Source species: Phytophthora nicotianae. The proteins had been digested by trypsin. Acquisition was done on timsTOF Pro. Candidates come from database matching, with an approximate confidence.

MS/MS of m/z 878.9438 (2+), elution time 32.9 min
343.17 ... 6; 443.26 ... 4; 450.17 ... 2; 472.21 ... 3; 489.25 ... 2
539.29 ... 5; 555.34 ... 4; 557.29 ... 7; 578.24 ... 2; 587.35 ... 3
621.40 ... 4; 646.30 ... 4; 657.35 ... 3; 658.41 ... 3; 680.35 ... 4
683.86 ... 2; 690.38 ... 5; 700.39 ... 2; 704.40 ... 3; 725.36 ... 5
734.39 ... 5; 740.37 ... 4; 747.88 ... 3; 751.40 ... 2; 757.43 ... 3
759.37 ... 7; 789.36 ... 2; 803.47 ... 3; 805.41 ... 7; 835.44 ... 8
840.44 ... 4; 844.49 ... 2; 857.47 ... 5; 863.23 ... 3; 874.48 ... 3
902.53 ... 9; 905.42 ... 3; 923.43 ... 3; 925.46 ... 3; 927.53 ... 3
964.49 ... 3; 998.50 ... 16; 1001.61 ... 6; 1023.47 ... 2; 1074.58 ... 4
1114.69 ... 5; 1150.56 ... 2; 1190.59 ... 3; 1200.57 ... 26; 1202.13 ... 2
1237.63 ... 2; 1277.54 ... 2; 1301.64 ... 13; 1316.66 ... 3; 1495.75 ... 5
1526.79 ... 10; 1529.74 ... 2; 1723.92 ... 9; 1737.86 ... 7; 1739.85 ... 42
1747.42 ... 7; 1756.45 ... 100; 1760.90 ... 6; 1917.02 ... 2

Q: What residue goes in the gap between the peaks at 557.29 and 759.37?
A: It works out to 202.08, which fits tryptophan (W) with oxidation (residue mass 202.07).

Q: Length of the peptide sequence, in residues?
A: 14 residues.

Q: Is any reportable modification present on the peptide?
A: Modified: yes (oxidation on W6 and oxidation on M9).

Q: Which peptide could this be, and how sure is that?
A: LNDLTW[+15.9949]YTM[+15.9949]EALVR (0.90)

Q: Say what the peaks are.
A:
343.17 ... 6 ?; 443.26 ... 4 ?; 450.17 ... 2 ?; 472.21 ... 3 ?; 489.25 ... 2 ?
539.29 ... 5 b5-H2O; 555.34 ... 4 ?; 557.29 ... 7 b5; 578.24 ... 2 ?; 587.35 ... 3 y5
621.40 ... 4 ?; 646.30 ... 4 ?; 657.35 ... 3 ?; 658.41 ... 3 ?; 680.35 ... 4 ?
683.86 ... 2 ?; 690.38 ... 5 ?; 700.39 ... 2 ?; 704.40 ... 3 ?; 725.36 ... 5 ?
734.39 ... 5 y6; 740.37 ... 4 ?; 747.88 ... 3 ?; 751.40 ... 2 ?; 757.43 ... 3 ?
759.37 ... 7 b6; 789.36 ... 2 ?; 803.47 ... 3 ?; 805.41 ... 7 ?; 835.44 ... 8 y7
840.44 ... 4 ?; 844.49 ... 2 ?; 857.47 ... 5 ?; 863.23 ... 3 ?; 874.48 ... 3 ?
902.53 ... 9 ?; 905.42 ... 3 b7-NH3; 923.43 ... 3 ?; 925.46 ... 3 ?; 927.53 ... 3 ?
964.49 ... 3 ?; 998.50 ... 16 y8; 1001.61 ... 6 ?; 1023.47 ... 2 b8; 1074.58 ... 4 ?
1114.69 ... 5 ?; 1150.56 ... 2 ?; 1190.59 ... 3 ?; 1200.57 ... 26 y9; 1202.13 ... 2 ?
1237.63 ... 2 ?; 1277.54 ... 2 ?; 1301.64 ... 13 y10; 1316.66 ... 3 ?; 1495.75 ... 5 ?
1526.79 ... 10 ?; 1529.74 ... 2 y12; 1723.92 ... 9 ?; 1737.86 ... 7 ?; 1739.85 ... 42 ?
1747.42 ... 7 ?; 1756.45 ... 100 ?; 1760.90 ... 6 ?; 1917.02 ... 2 ?

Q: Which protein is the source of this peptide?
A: mitochondrial processing peptidase (L915_07832, W2GXQ1), residues 351 to 364 (other genes whose proteins hold it: 1).

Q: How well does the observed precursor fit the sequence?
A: +13.0 ppm, based on a calculated m/z of 878.9324.

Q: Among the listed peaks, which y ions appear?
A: y5, y6, y7, y8, y9, y10 and y12.